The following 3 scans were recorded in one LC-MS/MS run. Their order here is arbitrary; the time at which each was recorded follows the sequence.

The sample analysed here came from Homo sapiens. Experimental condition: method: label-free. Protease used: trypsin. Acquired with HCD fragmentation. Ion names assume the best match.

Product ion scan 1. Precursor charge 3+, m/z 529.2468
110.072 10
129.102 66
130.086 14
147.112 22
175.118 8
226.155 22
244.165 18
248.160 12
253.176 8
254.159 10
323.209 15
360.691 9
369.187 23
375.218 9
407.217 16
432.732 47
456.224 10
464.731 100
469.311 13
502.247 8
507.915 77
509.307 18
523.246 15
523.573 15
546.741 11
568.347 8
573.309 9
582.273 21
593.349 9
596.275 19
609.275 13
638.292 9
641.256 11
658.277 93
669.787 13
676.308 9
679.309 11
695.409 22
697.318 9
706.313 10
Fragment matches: [(129.102, "y1-H2O"), (130.086, "y1-NH3"), (147.112, "y1"), (248.160, "y2"), (254.159, "b2"), (369.187, "b3"), (375.218, "y6-CH4SO^2"), (407.217, "y6^2"), (432.732, "y7-CH4SO^2"), (456.224, "b4"), (464.731, "y7^2"), (507.915, "precursor-CH4SO^3"), (523.246, "precursor-H2O^3"), (523.573, "precursor-NH3^3"), (546.741, "b9^2"), (596.275, "b10^2"), (609.275, "y10^2"), (641.256, "b6-NH3"), (658.277, "b6"), (669.787, "b11^2"), (706.313, "y12-H2O^2")]
Top candidate: RPDSSDDRYVM(ox)TK (prob. 99%)
RT: 13.0 min

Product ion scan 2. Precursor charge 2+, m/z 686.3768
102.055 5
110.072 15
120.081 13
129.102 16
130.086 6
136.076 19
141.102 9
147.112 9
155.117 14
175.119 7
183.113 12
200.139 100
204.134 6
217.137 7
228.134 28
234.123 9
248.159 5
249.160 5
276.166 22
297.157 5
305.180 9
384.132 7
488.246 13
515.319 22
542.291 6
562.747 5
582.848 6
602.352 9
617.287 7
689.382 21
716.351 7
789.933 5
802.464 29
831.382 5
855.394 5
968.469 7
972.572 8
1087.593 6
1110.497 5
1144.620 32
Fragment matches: [(129.102, "y1-H2O"), (130.086, "y1-NH3"), (147.112, "y1"), (200.139, "a2"), (204.134, "y2"), (228.134, "b2"), (305.180, "y3"), (515.319, "y5"), (602.352, "y6"), (689.382, "y7"), (802.464, "y8"), (972.572, "y10"), (1087.593, "y11"), (1144.620, "y12")]
Top candidate: NIGN(deam)GIISSPLTGK (prob. 99%)
RT: 70.2 min

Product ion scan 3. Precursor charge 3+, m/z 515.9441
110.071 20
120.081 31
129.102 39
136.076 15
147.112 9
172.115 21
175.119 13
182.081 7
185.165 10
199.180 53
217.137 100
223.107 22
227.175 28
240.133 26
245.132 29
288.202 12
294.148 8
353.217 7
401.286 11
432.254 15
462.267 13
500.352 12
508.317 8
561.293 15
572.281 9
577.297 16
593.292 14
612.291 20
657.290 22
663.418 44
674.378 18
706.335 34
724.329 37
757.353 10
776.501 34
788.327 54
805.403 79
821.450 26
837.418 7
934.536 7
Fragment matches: [(110.071, "immonium H"), (120.081, "immonium F"), (175.119, "y1"), (288.202, "y2"), (432.254, "y4"), (561.293, "y5"), (612.291, "b5"), (674.378, "y6"), (821.450, "y7"), (934.536, "y8")]
Top candidate: KTNMHIFIESGLR (prob. 99%)
RT: 48.7 min